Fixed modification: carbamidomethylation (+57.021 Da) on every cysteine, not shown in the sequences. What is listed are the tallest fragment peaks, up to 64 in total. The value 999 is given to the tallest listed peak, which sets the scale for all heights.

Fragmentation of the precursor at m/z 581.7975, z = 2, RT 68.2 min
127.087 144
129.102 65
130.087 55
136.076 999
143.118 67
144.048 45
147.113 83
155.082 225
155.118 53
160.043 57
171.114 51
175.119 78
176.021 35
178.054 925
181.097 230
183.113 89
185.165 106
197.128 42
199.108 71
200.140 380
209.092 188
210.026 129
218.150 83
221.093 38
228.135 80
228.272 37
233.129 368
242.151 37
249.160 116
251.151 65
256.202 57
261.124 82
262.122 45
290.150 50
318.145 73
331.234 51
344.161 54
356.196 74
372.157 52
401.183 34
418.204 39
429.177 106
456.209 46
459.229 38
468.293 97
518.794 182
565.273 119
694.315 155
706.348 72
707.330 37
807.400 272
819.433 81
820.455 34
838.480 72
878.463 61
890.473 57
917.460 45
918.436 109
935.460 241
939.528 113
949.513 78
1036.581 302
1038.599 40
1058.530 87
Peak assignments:
y1 175.12
y3 418.20
y4 565.27
y5 694.32
y6 807.40
y7 935.46
b2 228.14
b3 356.20
y3-17 401.18
y7-17 918.44
y7-18^2 459.23
a2 200.14
Proposed peptide: NLQLEFNER (prob. 99%)
Modifications: none
Theoretical neutral mass: 1161.5778 Da
Mass error: +2.2 ppm
Protein: Apolipophorins (DBV15_00558, A0A4S2KSG0)
Precursor neutral mass: 1161.580 Da
Stretches of unproven order: N1-L2, N7-E8

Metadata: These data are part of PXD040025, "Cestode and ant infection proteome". The material is from Temnothorax nylanderi. Digested with trypsin. MS/MS on Q Exactive HF, fragmentation by HCD.